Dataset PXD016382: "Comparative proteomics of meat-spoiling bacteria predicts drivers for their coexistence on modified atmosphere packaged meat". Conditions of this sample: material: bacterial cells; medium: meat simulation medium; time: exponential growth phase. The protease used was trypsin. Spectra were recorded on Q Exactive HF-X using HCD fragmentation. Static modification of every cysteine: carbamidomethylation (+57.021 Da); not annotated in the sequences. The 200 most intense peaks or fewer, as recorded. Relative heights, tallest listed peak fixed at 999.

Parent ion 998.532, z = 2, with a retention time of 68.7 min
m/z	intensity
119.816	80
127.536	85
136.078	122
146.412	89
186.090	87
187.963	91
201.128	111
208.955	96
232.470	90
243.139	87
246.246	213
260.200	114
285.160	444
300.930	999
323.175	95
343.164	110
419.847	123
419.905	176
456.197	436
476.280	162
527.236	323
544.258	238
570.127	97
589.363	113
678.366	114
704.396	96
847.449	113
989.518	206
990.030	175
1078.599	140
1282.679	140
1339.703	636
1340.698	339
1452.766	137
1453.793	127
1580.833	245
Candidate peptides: {"QGVMGAIGGFGGLFDLSELK": "firm"}
Formula: C90H142N22O27S; Calculated mass: 1995.0135 Da; Explained intensity: 59%; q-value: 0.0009; From protein: Phosphoribosylformylglycinamidine cyclo-ligase (purM, A0A1D2LE39); Location: 33-52; Precursor neutral mass: 1995.049 Da; Residues the ladder does not order: Q1-G2, G5-A6, G9-F10, G11-F14, S17-E18, L19-K20
Identified fragments: 186.090 -> b2; 201.128 -> internal LS; 243.139 -> internal EL; 260.200 -> y2; 285.160 -> b3; 456.197 -> b5-NH3; 476.280 -> y4; 527.236 -> b6-NH3; 544.258 -> b6; 589.363 -> y5; 704.396 -> y6; 847.449 -> y17-H2O++; 989.518 -> precursor-H2O++; 1078.599 -> y10; 1282.679 -> y12; 1339.703 -> y13; 1340.698 -> y13 13C; 1452.766 -> y14; 1580.833 -> y16